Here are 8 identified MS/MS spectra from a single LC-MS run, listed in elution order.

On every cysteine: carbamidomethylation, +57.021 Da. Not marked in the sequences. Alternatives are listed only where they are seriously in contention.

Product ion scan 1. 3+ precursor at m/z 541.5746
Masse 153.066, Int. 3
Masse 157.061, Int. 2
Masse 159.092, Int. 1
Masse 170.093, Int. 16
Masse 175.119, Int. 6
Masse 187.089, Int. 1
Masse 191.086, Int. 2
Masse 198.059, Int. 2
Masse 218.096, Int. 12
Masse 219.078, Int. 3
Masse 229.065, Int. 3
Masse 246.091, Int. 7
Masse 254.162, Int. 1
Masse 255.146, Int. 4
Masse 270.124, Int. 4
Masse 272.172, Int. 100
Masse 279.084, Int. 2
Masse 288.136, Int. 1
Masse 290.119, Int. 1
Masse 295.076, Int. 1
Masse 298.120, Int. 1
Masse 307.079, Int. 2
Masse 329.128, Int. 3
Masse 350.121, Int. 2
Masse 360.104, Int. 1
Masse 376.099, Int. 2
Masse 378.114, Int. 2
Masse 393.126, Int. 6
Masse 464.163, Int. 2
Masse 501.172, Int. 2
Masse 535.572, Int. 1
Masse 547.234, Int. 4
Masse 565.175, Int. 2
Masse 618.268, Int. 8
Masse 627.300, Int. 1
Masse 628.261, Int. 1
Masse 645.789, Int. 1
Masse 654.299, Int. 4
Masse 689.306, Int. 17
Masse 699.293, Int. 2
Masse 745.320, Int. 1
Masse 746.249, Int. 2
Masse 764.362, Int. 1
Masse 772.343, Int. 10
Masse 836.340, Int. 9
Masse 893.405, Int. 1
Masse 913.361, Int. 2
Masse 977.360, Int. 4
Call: EWGDNKEHSTYEK [probable]
Peaks accounted for: y(11)++ = 654.299 | a(2) = 288.136 | parent-H2O+++ = 535.572 | b(2)-H2O = 298.120 | y(5) = 627.300 | y(7) = 893.405 | W immonium = 159.092 | y(6) = 764.362 | y(11)-NH3++ = 645.789
Apparently also in the isolation window: NMM[Oxidation]AACDPR/2 at m/z 541.21, with y(1) = 175.119 | b(2) = 246.091 | y(2) = 272.172 | b(3) = 393.126 | b(4) = 464.163 | y(4) = 547.234 | y(5) = 618.268 | y(6) = 689.306 | y(7) = 836.340

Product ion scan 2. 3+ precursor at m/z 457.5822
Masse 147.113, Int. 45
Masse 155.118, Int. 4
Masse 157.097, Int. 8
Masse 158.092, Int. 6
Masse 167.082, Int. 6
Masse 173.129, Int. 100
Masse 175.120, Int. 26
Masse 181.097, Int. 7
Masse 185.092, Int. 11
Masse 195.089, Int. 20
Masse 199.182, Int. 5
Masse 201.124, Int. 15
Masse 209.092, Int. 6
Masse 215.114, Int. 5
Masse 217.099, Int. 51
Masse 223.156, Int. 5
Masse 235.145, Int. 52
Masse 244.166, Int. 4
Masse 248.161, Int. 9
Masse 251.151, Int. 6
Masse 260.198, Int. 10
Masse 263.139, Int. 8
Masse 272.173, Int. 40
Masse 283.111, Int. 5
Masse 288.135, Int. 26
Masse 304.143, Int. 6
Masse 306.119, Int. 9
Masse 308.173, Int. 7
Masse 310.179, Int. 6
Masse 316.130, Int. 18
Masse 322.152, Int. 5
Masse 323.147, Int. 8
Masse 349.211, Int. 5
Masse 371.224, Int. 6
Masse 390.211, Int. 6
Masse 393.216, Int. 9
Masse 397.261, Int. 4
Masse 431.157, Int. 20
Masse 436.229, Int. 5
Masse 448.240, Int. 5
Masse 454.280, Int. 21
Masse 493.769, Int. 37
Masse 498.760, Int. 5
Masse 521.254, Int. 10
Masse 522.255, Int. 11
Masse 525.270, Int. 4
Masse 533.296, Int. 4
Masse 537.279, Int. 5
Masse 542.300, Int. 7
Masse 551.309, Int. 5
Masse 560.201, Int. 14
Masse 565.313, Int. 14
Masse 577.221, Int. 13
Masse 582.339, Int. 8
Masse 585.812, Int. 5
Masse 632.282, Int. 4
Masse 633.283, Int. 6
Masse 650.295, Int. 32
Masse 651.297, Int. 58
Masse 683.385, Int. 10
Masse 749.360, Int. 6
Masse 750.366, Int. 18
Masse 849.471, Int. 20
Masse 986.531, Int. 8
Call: TVSPHGQLTTTTK [secure]
Peaks accounted for: a(2) = 173.129 | y(1) = 147.113 | y(9)++ = 493.769 | y(8) = 849.471 | b(2) = 201.124 | y(2) = 248.161 | internal-HGQ = 323.147 | y(9) = 986.531 | y(10)++ = 542.300 | internal-SPH-H2O = 304.143 | internal-HGQL = 436.229 | y(11)++ = 585.812 | y(3) = 349.211 | y(5) = 551.309 | internal-SPH = 322.152 | y(5)-H2O = 533.296
Apparently also in the isolation window: YVEMQSR/2 at m/z 456.72, with y(1) = 175.120 | b(2) = 263.139 | y(3) = 390.211 | y(4) = 521.254 | y(5) = 650.295 | y(6) = 749.360

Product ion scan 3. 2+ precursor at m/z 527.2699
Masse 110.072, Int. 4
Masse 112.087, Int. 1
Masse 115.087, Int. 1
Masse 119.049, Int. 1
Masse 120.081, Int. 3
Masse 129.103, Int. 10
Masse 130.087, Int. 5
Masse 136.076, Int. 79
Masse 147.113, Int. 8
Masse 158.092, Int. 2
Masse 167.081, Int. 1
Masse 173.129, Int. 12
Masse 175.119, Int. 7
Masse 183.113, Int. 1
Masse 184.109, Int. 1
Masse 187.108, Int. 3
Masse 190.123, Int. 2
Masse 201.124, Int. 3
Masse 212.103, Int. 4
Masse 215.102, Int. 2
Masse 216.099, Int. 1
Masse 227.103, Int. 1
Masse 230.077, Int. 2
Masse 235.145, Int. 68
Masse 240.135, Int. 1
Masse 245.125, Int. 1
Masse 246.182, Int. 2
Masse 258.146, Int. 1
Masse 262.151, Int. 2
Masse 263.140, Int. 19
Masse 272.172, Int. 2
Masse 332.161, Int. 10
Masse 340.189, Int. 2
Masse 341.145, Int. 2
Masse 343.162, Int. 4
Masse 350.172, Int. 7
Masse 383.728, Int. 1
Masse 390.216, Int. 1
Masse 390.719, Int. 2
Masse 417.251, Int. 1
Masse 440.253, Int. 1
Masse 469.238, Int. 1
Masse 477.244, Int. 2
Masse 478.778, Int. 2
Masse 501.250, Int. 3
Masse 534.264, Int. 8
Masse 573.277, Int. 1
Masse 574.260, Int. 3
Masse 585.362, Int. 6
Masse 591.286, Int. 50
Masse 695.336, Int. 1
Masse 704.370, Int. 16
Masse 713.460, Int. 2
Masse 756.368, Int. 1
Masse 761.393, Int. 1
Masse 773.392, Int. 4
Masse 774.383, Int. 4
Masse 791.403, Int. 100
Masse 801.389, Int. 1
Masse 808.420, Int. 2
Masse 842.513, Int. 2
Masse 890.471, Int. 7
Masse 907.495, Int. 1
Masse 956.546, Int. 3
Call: YVSLGGSQSR [secure]
Peaks accounted for: y(8) = 791.403 | Y immonium = 136.076 | a(2) = 235.145 | y(6) = 591.286 | b(2) = 263.140 | y(7) = 704.370 | internal-SL-CO = 173.129 | b(3)-H2O = 332.161 | y(5) = 534.264 | y(1) = 175.119 | b(3) = 350.172 | y(9) = 890.471 | y(8)-H2O = 773.392 | b(8)-H2O = 774.383 | internal-SL = 201.124 | internal-VS = 187.108 | y(6)-NH3 = 574.260 | y(4) = 477.244 | y(2) = 262.151 | y(1)-NH3 = 158.092 | internal-SQ = 216.099 | y(6)-H2O = 573.277 | internal-SL-H2O = 183.113 | internal-SLG = 258.146 | internal-SLG-H2O = 240.135 | R-NH3 immonium = 112.087

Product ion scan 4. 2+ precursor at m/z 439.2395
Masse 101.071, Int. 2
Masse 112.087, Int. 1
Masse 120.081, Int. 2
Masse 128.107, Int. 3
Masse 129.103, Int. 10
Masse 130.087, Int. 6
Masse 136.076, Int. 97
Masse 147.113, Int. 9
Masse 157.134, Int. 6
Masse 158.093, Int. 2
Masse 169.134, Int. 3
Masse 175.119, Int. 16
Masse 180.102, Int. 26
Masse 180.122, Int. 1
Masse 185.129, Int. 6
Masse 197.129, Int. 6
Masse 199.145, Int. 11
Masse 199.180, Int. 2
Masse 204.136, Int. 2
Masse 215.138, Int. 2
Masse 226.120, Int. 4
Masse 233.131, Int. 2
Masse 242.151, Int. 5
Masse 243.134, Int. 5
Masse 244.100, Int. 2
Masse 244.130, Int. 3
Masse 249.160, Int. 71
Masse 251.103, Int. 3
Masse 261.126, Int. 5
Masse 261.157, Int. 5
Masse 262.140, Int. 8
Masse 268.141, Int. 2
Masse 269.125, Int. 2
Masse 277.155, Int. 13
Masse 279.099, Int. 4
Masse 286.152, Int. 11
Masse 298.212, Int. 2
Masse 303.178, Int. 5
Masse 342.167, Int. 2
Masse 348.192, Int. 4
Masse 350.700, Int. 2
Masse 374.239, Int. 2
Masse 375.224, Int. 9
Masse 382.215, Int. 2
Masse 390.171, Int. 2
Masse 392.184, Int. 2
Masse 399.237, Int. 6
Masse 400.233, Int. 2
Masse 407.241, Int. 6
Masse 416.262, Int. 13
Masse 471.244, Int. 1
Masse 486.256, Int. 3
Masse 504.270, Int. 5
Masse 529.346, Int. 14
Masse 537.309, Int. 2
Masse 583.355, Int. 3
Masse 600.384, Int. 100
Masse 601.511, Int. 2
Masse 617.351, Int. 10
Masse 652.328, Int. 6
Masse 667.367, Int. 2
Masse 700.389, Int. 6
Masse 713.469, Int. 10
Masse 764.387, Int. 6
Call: LM[Oxidation]IELDK [probable]
Peaks accounted for: y(5) = 617.351 | y(1)-H2O = 129.103 | y(1) = 147.113 | y(3) = 375.224 | y(2) = 262.140 | y(1)-NH3 = 130.087 | b(2)-CH4SO = 197.129 | parent-CH4SO++ = 407.241 | y(6) = 764.387 | y(6)-CH4SO = 700.389 | b(2) = 261.126 | y(4) = 504.270 | y(4)-H2O = 486.256 | y(2)-H2O = 244.130 | b(6)-CH4SO = 667.367 | a(2) = 233.131

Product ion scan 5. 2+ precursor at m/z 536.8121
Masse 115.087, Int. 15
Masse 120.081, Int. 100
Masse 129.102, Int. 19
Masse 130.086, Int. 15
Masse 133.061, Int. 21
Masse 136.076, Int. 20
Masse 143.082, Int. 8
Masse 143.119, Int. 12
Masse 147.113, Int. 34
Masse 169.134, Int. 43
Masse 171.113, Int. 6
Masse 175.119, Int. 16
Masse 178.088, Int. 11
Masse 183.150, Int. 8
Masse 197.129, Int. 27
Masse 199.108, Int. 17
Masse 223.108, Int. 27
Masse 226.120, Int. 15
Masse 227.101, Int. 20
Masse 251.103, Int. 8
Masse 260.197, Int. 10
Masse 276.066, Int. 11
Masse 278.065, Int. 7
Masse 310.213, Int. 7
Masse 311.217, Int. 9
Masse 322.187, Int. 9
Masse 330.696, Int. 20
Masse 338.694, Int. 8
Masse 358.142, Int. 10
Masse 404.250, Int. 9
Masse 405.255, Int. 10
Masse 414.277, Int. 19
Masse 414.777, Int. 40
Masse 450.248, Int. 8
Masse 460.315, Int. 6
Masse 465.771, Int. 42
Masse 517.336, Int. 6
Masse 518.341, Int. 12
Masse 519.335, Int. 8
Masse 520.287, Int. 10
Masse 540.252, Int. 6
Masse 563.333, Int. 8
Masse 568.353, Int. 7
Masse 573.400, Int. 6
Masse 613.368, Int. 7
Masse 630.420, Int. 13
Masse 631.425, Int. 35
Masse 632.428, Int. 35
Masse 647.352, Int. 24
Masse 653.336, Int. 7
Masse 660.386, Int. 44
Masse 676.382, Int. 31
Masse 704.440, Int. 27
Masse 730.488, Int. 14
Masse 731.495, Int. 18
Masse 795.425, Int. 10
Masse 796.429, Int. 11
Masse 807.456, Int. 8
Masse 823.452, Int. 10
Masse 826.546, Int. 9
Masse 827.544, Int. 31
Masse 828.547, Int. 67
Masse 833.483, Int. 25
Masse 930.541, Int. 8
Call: AAPEMISLIK [probable]
Peaks accounted for: y(8)++ = 465.771 | y(1) = 147.113 | y(6) = 704.440 | y(7) = 833.483 | y(1)-H2O = 129.102 | y(1)-NH3 = 130.086 | a(2) = 115.087 | y(2) = 260.197 | y(8) = 930.541 | b(2) = 143.082 | y(4) = 460.315 | y(5) = 573.400

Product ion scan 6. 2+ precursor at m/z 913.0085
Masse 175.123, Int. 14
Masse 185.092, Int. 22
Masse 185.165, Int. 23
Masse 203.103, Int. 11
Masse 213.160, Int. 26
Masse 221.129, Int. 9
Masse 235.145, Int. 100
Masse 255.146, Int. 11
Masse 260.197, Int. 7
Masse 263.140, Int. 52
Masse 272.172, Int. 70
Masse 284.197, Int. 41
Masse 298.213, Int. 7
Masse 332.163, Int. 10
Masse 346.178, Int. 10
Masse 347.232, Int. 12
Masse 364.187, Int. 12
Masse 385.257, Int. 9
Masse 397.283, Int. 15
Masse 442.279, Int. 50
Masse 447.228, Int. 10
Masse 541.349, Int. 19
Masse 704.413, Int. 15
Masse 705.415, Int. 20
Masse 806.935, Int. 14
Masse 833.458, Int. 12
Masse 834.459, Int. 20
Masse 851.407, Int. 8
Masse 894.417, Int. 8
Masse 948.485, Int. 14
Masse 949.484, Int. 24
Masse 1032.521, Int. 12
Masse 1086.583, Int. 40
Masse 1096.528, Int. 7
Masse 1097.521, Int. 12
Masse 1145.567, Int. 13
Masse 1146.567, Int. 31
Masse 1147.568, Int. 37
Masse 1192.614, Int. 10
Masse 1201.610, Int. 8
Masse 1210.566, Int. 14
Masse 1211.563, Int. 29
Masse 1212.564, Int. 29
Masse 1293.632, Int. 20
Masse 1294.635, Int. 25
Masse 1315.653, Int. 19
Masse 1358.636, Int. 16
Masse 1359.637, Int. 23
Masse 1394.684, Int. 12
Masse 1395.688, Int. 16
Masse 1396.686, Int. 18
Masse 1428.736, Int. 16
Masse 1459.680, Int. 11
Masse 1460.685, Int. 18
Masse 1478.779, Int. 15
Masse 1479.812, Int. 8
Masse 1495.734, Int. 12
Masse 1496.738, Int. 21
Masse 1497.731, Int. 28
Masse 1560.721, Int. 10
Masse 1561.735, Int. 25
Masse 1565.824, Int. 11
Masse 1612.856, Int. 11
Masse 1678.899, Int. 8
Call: VIALLNDPIREEDSIK [secure]
Peaks accounted for: b(3) = 284.197 | y(9) = 1086.583 | b(2) = 213.160 | a(2) = 185.165 | y(11) = 1315.653 | y(12) = 1428.736 | b(13) = 1478.779 | b(4) = 397.283 | y(14)++ = 806.935 | y(3) = 347.232 | y(14) = 1612.856 | b(14) = 1565.824 | b(15) = 1678.899 | y(10) = 1201.610 | internal-IAL = 298.213 | y(2) = 260.197

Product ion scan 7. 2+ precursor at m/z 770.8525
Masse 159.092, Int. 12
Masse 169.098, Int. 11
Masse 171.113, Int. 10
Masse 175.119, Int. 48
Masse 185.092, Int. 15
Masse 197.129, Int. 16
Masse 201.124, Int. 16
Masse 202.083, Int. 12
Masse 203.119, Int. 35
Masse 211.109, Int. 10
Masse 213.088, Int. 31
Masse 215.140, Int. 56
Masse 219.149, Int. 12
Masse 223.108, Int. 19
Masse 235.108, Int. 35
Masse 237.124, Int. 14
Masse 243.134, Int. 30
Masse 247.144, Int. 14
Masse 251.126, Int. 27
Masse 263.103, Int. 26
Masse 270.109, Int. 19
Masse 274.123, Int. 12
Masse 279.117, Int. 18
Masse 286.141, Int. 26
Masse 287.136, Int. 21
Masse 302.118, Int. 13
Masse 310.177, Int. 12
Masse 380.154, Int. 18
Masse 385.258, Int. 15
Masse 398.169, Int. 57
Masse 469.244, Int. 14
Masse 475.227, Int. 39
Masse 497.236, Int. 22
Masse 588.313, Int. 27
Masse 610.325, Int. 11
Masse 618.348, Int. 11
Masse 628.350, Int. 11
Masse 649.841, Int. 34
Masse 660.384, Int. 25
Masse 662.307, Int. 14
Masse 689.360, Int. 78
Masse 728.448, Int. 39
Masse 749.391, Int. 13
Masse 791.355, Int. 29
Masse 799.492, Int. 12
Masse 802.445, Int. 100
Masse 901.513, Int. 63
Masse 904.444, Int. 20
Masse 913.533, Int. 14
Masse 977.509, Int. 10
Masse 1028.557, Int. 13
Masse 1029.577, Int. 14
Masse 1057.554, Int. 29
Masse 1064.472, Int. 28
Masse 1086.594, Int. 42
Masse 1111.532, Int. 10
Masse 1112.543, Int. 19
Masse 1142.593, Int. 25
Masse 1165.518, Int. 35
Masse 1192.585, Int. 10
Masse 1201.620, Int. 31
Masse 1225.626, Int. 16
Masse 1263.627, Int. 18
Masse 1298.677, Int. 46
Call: DFLTCIETEEQR [probable]
Peaks accounted for: y(1) = 175.119 | y(9) = 1165.518 | a(2) = 235.108 | y(6) = 791.355 | y(8) = 1064.472 | b(2) = 263.103 | y(7) = 904.444 | y(5) = 662.307
Apparently also in the isolation window: FMATNDLMTELQK/2 at m/z 771.37, with b(2) = 279.117 | y(5) = 618.348 | y(6) = 749.391 | y(10) = 1192.585 | y(11) = 1263.627

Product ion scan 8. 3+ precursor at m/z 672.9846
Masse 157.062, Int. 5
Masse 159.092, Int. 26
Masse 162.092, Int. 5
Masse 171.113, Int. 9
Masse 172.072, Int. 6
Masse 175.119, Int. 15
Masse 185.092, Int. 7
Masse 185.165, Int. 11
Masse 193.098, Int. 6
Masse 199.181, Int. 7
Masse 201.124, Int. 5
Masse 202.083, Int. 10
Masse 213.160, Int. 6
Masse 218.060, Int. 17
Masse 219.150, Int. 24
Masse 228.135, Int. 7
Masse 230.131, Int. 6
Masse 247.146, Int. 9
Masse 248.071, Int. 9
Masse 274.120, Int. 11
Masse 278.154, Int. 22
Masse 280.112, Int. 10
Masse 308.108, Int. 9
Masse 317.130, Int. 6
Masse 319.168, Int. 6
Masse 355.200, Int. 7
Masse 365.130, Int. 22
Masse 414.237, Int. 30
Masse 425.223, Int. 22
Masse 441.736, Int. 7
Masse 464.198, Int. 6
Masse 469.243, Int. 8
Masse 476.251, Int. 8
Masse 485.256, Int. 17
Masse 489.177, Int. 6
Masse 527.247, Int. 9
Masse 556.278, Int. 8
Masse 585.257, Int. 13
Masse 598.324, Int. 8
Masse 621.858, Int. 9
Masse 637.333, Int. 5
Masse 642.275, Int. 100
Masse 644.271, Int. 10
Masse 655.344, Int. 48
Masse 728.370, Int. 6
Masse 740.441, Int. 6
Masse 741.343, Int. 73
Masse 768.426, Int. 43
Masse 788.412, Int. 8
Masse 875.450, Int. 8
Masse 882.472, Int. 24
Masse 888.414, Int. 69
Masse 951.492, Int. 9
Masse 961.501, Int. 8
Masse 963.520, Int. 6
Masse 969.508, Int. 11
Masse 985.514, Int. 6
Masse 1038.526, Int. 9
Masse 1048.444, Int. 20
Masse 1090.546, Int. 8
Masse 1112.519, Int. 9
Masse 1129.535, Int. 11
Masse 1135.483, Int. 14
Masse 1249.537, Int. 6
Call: KLGDPSGLNSCFVGCFMK [secure]
Peaks accounted for: y(5) = 642.275 | y(6) = 741.343 | y(7) = 888.414 | b(7) = 655.344 | b(8) = 768.426 | b(4) = 414.237 | b(9) = 882.472 | y(3) = 425.223 | y(2) = 278.154 | internal-GCF = 365.130 | y(8) = 1048.444 | internal-GC = 218.060 | b(10)++ = 485.256 | y(9) = 1135.483 | y(4) = 585.257 | b(10) = 969.508 | b(11) = 1129.535 | internal-NS = 202.083 | internal-CF-CO = 280.112 | internal-CF = 308.108 | b(5)-H2O++ = 247.146 | internal-SC = 248.071 | b(10)-H2O = 951.492 | b(11)-NH3 = 1112.519 | internal-LG = 171.113 | b(6) = 598.324 | internal-PSGLN = 469.243 | internal-PSGLNS = 556.278 | b(10)-H2O++ = 476.251 | b(9)++ = 441.736 | internal-PS = 185.092 | internal-LN = 228.135 | internal-PSGL = 355.200 | internal-VGC = 317.130 | b(7)-H2O++ = 319.168 | internal-CFVG = 464.198 | y(10) = 1249.537 | b(7)-H2O = 637.333

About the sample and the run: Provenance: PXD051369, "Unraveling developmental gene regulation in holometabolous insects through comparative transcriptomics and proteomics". Sample origin: Bombyx mori. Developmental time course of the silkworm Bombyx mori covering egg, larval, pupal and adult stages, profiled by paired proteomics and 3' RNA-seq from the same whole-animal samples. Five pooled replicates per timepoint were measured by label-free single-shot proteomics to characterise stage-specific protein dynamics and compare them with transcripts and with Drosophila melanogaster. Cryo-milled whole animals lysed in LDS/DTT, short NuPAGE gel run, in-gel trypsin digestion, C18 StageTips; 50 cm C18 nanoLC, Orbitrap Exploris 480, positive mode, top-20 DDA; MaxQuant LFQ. The sample: material: whole animal; time: pupa, day 3 post-pupation; stage: pupa. Enzymatic digestion was performed using trypsin. Acquisition: HCD on Orbitrap Exploris 480.